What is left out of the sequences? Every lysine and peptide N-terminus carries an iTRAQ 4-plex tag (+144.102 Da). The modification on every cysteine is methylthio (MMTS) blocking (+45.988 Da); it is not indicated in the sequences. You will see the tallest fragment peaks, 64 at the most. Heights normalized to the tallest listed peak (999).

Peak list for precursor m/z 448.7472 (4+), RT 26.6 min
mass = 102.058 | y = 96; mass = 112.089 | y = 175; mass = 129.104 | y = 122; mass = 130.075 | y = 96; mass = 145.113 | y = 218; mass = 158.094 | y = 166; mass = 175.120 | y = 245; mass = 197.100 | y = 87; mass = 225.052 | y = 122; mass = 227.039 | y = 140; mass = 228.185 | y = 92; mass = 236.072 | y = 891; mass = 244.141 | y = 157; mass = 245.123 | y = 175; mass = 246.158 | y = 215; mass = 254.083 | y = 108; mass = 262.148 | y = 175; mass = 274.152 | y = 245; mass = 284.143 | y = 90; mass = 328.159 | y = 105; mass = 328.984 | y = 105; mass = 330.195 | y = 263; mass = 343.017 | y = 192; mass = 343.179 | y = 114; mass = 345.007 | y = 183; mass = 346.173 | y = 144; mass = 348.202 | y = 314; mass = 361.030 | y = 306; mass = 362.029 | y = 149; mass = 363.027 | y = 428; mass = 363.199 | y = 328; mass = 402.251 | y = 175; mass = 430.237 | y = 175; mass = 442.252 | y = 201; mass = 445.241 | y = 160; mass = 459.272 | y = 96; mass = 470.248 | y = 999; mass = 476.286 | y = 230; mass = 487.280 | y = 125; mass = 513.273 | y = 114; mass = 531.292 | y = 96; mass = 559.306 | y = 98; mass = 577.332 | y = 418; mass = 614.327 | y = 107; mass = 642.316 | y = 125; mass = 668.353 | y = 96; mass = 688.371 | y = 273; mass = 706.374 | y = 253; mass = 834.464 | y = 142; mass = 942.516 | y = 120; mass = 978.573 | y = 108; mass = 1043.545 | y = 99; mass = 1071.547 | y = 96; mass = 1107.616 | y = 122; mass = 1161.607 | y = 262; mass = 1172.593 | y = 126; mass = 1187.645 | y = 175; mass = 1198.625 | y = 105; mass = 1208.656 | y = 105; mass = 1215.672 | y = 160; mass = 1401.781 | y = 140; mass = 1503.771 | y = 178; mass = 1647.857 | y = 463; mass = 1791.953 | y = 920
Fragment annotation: 175.120 (y_1) | 262.148 (y_2) | 363.199 (y_3) | 476.286 (y_4) | 577.332 (y_5) | 706.374 (y_6) | 978.573 (y_7) | 1107.616 (y_8) | 1208.656 (y_9) | 274.152 (b_1) | 487.280 (b_3) | 244.141 (b_3²⁺) | 1215.672 (b_8) | 158.094 (y_1-NH3) | 245.123 (y_2-NH3) | 346.173 (y_3-NH3) | 688.371 (y_6-H2O) | 470.248 (b_3-NH3) | 668.353 (b_5-NH3) | 1198.625 (b_8-NH3) | 246.158 (a_1) | 459.272 (a_3) | 531.292 (internal EKE)
What it could be: {"EGRPTEKETLTSR": "99%"}
PTMs: only the fixed ones
Elemental formula: C69[13C]6H130N22[15N]2O26
Precursor error: -7.4 ppm
Intensity explained: 38%
Bonds covered: 11 of 12

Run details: Material from Acidithiobacillus ferrooxidans ATCC 53993 was analysed. Sample conditions: strain: ATCC 53993; material: cells; itraq mix: control (114), adapted to 100 mM CdSO4 (115), 60 min shock in 75 mM CdSO4 (116). Enzyme used for proteolysis: trypsin. MS used: TripleTOF 5600.